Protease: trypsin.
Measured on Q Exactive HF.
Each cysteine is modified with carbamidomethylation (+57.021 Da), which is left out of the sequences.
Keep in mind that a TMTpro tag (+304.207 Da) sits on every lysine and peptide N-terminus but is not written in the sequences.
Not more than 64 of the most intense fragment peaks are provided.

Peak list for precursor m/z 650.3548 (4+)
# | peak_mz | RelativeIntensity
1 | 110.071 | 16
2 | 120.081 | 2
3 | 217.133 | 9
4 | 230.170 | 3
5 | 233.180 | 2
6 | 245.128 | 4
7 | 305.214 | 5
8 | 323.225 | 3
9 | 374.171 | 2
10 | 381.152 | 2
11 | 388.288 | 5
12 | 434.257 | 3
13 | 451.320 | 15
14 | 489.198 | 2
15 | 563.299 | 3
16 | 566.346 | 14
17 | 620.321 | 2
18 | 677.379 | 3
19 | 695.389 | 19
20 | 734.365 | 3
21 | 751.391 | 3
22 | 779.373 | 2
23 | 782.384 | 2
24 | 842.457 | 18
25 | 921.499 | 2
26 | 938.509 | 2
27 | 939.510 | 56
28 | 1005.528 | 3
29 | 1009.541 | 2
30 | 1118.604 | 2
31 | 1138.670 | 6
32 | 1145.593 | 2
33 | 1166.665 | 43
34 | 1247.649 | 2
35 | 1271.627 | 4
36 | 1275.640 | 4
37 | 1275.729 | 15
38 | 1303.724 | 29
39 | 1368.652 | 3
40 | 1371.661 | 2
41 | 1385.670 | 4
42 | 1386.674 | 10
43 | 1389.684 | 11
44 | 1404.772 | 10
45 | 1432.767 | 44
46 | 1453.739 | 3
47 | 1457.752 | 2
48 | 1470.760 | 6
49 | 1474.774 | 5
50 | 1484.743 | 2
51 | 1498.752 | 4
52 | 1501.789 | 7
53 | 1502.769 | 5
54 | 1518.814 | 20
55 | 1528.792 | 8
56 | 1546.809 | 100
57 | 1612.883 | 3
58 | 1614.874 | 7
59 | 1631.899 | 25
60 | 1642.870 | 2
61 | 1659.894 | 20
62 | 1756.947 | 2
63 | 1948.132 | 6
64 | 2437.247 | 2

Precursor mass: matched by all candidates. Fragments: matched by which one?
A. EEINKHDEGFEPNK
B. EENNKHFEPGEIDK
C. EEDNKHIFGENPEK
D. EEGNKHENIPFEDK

The peptide is EEGNKHENIPFEDK (D). Matching b and y ions: 5 for A, 4 for B, 3 for C and 15 for D.

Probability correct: 99%
Interpreted peaks: imm H = 110.071; imm F = 120.081; internal PF-CO = 217.133; internal PF = 245.128; whole tag = 305.214; internal PFE = 374.171; internal HEN = 381.152; b1 = 434.257; y1 = 451.320; internal PFED = 489.198; b2 = 563.299; y2 = 566.346; b3 = 620.321; y3-H2O = 677.379; y3 = 695.389; b4 = 734.365; y4 = 842.457; y5-H2O = 921.499; y5 = 939.510; a5 = 1138.670; b5 = 1166.665; a6 = 1275.729; b6 = 1303.724; a7 = 1404.772; b7 = 1432.767; a8 = 1518.814; b8-H2O = 1528.792; b8 = 1546.809; a9 = 1631.899; b9-NH3 = 1642.870; b9 = 1659.894; b10 = 1756.947